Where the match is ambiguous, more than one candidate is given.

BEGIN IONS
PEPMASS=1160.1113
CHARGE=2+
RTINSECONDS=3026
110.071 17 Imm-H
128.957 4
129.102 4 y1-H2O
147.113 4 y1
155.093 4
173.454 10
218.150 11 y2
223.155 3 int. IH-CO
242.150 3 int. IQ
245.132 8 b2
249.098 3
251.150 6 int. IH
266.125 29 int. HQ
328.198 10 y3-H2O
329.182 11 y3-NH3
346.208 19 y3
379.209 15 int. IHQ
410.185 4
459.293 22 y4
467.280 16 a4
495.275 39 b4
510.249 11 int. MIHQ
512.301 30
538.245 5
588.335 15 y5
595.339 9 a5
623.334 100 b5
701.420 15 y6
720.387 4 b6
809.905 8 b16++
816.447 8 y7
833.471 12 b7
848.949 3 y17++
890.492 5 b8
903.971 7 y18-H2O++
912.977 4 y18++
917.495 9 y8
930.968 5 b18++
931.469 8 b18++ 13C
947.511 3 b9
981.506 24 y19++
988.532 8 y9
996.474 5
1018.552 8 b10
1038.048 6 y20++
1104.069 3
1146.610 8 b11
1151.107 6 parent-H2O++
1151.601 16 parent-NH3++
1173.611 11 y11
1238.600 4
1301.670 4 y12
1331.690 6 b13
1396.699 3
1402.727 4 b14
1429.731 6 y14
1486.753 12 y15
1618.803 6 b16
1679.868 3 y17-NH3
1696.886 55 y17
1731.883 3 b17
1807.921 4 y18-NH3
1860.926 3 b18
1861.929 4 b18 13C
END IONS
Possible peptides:
1. IMIHQPLGGAQGQATDIEIQAK (prob. 0.99)
PTMs: none
Chemical formula: C100H167N29O32S
Cleavages seen: 19 of 21
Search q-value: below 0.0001
Source protein: ATP-dependent Clp protease proteolytic subunit (clpP, A0AA86E0V9)
Protein positions: 121-142
Taxon: Sulfurospirillum multivorans
Neutral mass: 2318.208 Da

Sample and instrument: Organisms in this study: Sulfurospirillum multivorans and Sulfurospirillum cavolei NBRC 109482. Sample details: material: cells; extract: crude extract, short SDS gel cleanup. Digestion was done with trypsin. The spectra come from Orbitrap Fusion, and fragmentation was by HCD.